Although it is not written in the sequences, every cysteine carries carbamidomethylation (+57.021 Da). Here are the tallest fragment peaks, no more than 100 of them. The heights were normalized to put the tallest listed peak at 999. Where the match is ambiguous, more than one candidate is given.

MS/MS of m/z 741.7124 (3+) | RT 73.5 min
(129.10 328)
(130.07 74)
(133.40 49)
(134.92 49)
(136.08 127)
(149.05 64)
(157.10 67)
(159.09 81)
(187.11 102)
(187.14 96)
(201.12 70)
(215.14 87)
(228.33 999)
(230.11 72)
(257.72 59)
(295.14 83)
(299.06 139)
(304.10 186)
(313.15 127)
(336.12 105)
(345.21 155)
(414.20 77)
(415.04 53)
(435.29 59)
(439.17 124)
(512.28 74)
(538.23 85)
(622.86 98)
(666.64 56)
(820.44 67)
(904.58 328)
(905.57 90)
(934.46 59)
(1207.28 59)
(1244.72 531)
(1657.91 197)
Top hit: MGDYVPSQTPNEPVVLHAIR
Match confidence: 0.60
Peak identities: 904.58 y8+; 1244.72 y11+; 622.86 y11++; 1657.91 y15+; 304.10 b3+; 820.44 y15-H2O++; 295.14 internal-PSQ-H2O; 313.15 internal-PSQ; 336.12 internal-GDY; 414.20 internal-PSQT; 136.08 Y immonium

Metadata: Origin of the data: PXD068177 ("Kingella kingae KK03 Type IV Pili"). The biological material was derived from Kingella kingae PYKK081. Recorded for this sample: strain: KK03; genotype: wild type; material: purified type IV pili; medium: chocolate agar. The peptides result from digestion with trypsin. The data come from Orbitrap Exploris 480.